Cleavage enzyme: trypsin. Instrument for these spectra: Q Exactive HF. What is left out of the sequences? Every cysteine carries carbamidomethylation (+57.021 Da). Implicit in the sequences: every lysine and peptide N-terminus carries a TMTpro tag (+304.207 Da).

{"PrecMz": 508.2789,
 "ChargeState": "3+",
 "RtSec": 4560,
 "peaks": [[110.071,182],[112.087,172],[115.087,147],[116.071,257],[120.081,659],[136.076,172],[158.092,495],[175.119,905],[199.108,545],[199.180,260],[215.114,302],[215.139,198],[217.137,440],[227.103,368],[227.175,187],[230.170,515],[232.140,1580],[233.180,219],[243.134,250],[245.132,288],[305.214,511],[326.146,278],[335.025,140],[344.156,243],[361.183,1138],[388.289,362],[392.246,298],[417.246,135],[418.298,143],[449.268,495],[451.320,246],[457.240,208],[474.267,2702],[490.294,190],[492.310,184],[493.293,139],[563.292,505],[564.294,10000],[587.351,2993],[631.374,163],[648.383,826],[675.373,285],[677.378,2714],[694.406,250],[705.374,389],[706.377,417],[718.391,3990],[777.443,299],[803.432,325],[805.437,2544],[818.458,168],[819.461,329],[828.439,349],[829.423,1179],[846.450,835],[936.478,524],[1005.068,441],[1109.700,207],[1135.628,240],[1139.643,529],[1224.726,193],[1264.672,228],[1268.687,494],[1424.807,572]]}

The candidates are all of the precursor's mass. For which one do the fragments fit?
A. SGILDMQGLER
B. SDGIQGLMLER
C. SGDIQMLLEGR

Choose C, SGDIQMLLEGR.

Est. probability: 99%
Assigned peaks: 175.119: y1, 232.140: y2, 361.183: y3, 474.267: y4, 587.351: y5, 718.391: y6, 846.450: y7, 392.246: b1, 449.268: b2, 564.294: b3, 677.378: b4, 805.437: b5, 936.478: b6, 158.092: y1-NH3, 215.114: y2-NH3, 344.156: y3-NH3, 457.240: y4-NH3, 828.439: y7-H2O, 829.423: y7-NH3, 777.443: a5, 199.180: int(LL-CO), 215.139: int(LE-CO), 217.137: int(ML-CO), 227.175: int(LL), 243.134: int(LE), 245.132: int(ML), 112.087: imm. R-NH3, 305.214: tag ion